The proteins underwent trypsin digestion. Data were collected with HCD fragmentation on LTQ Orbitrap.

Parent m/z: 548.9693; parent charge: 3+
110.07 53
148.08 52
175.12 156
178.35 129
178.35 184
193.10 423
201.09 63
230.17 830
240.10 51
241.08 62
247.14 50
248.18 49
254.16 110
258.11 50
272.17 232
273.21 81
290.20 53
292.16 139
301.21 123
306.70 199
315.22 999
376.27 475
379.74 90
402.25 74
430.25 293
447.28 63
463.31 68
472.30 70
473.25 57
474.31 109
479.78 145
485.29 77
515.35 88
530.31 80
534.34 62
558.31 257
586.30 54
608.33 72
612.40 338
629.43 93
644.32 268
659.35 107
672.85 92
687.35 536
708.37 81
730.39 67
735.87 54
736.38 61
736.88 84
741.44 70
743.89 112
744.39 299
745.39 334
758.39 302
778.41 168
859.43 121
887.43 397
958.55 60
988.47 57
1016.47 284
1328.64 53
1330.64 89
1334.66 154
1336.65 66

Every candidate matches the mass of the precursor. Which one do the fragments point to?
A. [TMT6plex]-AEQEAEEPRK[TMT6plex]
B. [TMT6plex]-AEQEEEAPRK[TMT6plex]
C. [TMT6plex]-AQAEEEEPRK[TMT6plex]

(A)
Counting the matched b and y ions gives 15 for A, 12 for B and 9 for C.

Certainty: firm
Assigned peaks: 315.22: y3^2 | 230.17: cleaved tag | 687.35: b4 | 376.27: y1 | 887.43: b6 | 612.40: y3-17 | 758.39: b5 | 430.25: b2 | 1016.47: b7 | 558.31: b3 | 306.70: y3-17^2 | 479.78: y6^2 | 301.21: b1 | 859.43: a6 | 254.16: int PR | 659.35: a4 | 629.43: y3 | 672.85: y9^2 | 379.74: y4^2 | 515.35: y2-17 | 273.21: a1 | 530.31: a3 | 402.25: a2 | 608.33: y8^2 | 741.44: y4-17 | 730.39: a5 | 201.09: int EA | 958.55: y6 | 988.47: a7 | 240.10: int EQ-18 | 258.11: int EQ